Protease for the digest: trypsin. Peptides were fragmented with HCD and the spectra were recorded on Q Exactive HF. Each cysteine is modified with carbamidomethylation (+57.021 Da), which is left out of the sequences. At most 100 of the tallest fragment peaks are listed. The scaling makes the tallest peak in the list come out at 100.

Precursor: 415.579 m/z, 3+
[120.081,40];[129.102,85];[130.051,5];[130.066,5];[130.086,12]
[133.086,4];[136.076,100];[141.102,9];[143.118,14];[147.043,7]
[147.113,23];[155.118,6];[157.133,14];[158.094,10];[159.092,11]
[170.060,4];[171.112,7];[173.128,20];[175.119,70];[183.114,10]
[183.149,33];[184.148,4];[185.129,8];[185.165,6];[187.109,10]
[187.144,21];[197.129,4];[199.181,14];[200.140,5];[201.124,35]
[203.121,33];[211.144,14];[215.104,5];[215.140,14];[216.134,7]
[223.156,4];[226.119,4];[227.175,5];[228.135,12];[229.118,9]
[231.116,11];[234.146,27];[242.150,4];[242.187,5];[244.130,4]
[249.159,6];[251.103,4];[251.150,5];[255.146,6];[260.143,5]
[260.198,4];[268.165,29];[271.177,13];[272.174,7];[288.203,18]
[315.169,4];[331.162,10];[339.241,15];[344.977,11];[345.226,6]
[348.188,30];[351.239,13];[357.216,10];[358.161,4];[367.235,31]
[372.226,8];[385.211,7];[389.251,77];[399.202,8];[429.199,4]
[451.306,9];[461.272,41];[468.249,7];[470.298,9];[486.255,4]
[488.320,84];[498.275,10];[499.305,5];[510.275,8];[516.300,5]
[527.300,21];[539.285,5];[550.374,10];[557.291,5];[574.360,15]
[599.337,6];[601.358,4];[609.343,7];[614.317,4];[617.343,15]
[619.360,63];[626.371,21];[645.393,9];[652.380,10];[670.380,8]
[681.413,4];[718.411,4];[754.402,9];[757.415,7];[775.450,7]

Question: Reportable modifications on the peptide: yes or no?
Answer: Nope.

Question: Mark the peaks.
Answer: 175.119 is y1 +R | 288.203 is y2 +L | 389.251 is y3 +T | 488.320 is y4 +V | 619.360 is y5 +M | 775.450 is y7 +GV | 260.143 is b2 +KM | 527.300 is b5 +PIG | 626.371 is b6 +V | 757.415 is b7 +M | 158.094 is y1-NH3 | 271.177 is y2-NH3 | 372.226 is y3-NH3 | 510.275 is b5-NH3 | 255.146 is b5-H2O^2 | 609.343 is b6-NH3 | 499.305 is a5 | 268.165 is internal-PIG | 367.235 is internal-PIGV | 498.275 is internal-PIGVM

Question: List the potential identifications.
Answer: KMPIGVMVTLR, 0.99